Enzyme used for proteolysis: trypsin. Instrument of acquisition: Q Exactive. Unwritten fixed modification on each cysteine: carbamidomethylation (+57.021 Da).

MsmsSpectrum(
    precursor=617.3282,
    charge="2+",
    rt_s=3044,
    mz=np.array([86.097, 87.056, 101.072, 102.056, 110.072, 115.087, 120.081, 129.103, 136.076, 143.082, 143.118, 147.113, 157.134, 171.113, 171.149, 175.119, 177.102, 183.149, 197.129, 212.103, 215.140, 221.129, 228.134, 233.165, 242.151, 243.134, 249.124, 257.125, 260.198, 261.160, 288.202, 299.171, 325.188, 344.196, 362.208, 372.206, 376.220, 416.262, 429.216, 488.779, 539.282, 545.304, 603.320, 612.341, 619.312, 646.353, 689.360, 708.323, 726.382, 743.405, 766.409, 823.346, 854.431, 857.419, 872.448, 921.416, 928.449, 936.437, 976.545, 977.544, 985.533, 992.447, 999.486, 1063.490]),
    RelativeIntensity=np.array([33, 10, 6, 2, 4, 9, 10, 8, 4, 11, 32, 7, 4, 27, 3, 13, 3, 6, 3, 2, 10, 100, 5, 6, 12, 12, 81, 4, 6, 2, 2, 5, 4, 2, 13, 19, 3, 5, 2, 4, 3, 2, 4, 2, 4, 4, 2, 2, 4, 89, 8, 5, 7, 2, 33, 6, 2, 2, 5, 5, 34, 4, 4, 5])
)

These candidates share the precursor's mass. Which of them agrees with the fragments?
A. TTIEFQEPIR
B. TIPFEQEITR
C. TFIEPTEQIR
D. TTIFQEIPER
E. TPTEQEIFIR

(C)
Matched ions (b and y): 2 for A, 3 for B, 11 for C, 1 for D and 2 for E.

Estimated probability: 99%
Assignments: 86.097 is immonium L/I; 101.072 is immonium Q; 102.056 is immonium E; 120.081 is immonium F; 175.119 is y1; 215.140 is int. IE-28; 221.129 is a2; 233.165 is int. FI-28; 242.151 is int. QI; 243.134 is int. IE; 249.124 is b2; 261.160 is int. FI; 288.202 is y2; 344.196 is b3-18; 362.208 is b3; 372.206 is y6^2; 416.262 is y3; 545.304 is y4; 646.353 is y5; 726.382 is y6-17; 743.405 is y6; 854.431 is y7-18; 872.448 is y7; 928.449 is b8-18; 985.533 is y8
Probably mixed in: AANPINLYGATK (2+), giving 143.082 is b2; 147.113 is y1; 257.125 is b3; 376.220 is y4; 539.282 is y5; 766.409 is y7; 976.545 is y9